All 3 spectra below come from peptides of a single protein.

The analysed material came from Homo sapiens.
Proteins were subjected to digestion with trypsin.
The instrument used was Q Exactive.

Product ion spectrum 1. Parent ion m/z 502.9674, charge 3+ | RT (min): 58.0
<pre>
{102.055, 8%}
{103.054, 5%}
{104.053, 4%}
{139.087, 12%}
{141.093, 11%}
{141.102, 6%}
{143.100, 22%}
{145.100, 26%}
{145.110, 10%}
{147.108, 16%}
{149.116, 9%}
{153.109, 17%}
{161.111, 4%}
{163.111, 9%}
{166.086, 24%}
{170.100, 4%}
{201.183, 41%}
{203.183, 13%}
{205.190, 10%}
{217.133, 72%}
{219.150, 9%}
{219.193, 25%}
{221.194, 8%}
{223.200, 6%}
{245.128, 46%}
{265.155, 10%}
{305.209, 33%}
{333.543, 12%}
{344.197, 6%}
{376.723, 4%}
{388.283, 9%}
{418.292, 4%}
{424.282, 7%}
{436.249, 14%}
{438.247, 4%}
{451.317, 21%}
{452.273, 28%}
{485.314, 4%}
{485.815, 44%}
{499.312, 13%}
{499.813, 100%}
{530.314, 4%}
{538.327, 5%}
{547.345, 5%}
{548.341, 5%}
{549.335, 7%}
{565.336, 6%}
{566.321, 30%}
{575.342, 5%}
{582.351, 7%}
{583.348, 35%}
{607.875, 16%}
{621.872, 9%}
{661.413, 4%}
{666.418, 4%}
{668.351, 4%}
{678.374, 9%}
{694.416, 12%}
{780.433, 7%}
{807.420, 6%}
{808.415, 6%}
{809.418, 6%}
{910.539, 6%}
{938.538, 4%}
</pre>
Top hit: [+304.2054]-FNK[+304.2054]PFVF
Estimated confidence: 98%
Close rivals: none in contention
Peak labels: y1 (166.086), y2 (265.155), intact tag (305.209), PFV internal (344.197), a1 (424.282), b1 (452.273), b3^2 (499.813), a2 (538.327), b4^2 (548.341), b2 (566.321), b5^2 (621.872)

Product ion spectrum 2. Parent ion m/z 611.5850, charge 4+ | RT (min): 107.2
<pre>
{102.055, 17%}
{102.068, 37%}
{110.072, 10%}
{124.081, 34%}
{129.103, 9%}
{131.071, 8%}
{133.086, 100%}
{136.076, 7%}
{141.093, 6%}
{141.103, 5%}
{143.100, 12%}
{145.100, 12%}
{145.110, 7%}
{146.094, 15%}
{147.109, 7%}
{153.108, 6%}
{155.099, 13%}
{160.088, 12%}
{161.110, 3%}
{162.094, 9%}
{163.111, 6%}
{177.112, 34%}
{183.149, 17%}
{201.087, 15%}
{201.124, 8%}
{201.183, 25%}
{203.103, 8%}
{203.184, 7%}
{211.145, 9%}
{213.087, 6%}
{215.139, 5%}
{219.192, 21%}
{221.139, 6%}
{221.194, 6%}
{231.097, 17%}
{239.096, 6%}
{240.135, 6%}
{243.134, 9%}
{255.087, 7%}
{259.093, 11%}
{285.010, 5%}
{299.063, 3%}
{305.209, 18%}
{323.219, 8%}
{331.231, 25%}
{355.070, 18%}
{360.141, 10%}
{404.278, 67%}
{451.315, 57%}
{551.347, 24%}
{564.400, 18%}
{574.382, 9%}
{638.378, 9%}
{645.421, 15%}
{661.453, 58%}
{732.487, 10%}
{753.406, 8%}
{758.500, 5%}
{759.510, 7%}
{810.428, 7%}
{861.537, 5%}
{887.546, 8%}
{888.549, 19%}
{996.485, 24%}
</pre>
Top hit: [+304.2054]-VFSN[+0.9840]GADLSGVTEEAPLK[+304.2054]
Estimated confidence: 99%
Close rivals: none in contention
Peak labels: Imm-E (102.055), intact tag (305.209), y3^2 (331.231), TEE internal (360.141), b1 (404.278), y1 (451.315), b2 (551.347), y2 (564.400), b3 (638.378), y3 (661.453), y4 (732.487), b4 (753.406), b5 (810.428), y5 (861.537), b7 (996.485)

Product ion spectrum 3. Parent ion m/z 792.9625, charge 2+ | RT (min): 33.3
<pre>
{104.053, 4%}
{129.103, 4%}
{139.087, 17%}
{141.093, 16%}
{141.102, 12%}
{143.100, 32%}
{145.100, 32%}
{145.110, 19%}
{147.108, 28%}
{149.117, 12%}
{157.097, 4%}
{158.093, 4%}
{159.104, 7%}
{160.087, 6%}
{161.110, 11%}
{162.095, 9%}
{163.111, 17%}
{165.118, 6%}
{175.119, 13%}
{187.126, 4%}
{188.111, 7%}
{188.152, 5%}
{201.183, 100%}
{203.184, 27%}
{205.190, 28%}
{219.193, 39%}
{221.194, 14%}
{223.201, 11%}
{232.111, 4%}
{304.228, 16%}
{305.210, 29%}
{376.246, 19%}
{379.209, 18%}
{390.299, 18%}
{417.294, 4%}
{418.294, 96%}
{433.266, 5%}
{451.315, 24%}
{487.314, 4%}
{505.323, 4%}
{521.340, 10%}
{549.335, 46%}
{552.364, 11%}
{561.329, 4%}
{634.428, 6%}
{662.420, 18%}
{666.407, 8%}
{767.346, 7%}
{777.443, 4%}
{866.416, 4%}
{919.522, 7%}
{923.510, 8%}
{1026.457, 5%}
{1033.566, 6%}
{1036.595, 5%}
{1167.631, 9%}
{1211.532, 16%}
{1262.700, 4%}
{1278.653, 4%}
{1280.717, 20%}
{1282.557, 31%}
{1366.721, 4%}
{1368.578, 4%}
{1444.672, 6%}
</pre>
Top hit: [+304.2054]-LMIEQNTK[+304.2054]
Estimated confidence: 99%
Close rivals: none in contention
Peak labels: Imm-M (104.053), intact tag (305.210), a1 (390.299), b1 (418.294), y1 (451.315), a2 (521.340), b2 (549.335), y2 (552.364), a3 (634.428), b3 (662.420), y3 (666.407), y4-NH3 (777.443), b5 (919.522), y5 (923.510), b6 (1033.566), y6 (1036.595), y7 (1167.631)

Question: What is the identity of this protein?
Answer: Alpha-1-antitrypsin (SERPINA1, P01009).

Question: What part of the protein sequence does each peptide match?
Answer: VFSNGADLSGVTEEAPLK (335-352), FNKPFVF (390-396), LMIEQNTK (397-404).

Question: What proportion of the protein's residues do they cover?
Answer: Sequence coverage is 8% (33 of 418 residues).